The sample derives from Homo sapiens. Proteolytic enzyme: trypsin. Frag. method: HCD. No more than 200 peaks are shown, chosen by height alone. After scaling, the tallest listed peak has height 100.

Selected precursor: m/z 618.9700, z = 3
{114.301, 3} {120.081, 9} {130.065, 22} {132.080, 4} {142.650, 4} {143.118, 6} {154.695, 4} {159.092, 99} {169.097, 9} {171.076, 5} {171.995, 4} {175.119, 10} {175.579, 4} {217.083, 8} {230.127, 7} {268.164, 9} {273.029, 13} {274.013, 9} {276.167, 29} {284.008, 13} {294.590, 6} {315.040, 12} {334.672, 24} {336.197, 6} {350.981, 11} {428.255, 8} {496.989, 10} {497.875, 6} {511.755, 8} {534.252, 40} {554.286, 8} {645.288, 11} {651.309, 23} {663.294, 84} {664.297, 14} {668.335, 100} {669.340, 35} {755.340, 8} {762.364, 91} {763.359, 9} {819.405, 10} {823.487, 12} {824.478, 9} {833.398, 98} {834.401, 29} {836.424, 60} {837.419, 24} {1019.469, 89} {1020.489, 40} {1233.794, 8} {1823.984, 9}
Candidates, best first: {"APVATNNPAWAVQ[Deamidated]EETR": "firm"}
PTMs: deamidation on Q13 | Formula: C80H123N23O28 | Calculated mass: 1853.8908 Da | Backbone bonds with an ion: 11 of 16 | Protein match: Sialic acid-binding Ig-like lectin 7 (SIGLEC7, Q9Y286) | Measured neutral mass: 1853.888 Da
Interpreted peaks: b7 668.34, imm. W 159.09, y7 833.40, y6 762.36, y8 1019.47, y5 663.29, b9 836.42, y4 534.25, b7 isotope 669.34, y2 276.17, y7 isotope 834.40, y11++ 651.31, y5 isotope 664.30, y5-H2O 645.29, b9-NH3 819.41, y1 175.12, b2 169.10, b3 268.16, b6 554.29